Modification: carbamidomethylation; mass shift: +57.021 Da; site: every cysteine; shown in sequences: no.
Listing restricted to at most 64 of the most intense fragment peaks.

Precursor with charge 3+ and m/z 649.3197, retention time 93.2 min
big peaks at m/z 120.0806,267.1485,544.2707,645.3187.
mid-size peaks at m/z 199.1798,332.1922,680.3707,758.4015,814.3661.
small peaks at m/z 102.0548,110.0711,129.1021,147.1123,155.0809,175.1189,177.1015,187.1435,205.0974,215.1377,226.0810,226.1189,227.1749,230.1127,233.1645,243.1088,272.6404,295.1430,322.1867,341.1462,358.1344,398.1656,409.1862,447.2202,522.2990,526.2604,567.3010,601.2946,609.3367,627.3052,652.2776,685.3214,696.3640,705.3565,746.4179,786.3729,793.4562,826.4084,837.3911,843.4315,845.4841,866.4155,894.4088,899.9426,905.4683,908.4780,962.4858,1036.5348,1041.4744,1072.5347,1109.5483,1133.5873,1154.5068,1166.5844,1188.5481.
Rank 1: FFNQDKGFGFITPDGGAK
Probability: 99%
PTMs: none; Matched intensity: 71%; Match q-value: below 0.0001; Protein match: Cold shock protein CspA (cspA3, Q1MF20); Position in protein: 9-26
Fragment matches:
120.0806 Imm-F
129.1021 y1-H2O
147.1123 y1
177.1015 int GF-CO
187.1435 int IT-CO
205.0974 int GF
215.1377 int IT
243.1088 int NQ
267.1485 a2
272.6404 y6++
295.1430 b2
332.1922 y4
358.1344 int NQD
398.1656 int PDGGA
409.1862 b3
447.2202 y5
526.2604 y6-H2O
544.2707 y6
627.3052 y7-H2O
645.3187 y7
652.2776 b5
705.3565 y14++
758.4015 y8
826.4084 y16++
837.3911 b7
899.9426 y17++
905.4683 y9
962.4858 y10
1041.4744 b9
1109.5483 y11
1166.5844 y12
1188.5481 b10
Likely also present: ERVNGEEPGADIASFLSR, charge 3, m/z 649.66; its peaks: y1 175.1189, y4 522.2990, y5 609.3367, y6 680.3707, b6 685.3214, y7 793.4562, b7 814.3661, y8 908.4780, y10 1036.5348, y11 1133.5873, b11 1154.5068

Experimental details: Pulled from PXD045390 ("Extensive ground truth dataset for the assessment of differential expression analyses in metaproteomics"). The protease used was trypsin. Acquisition details: instrument Orbitrap Exploris 480, fragmentation HCD.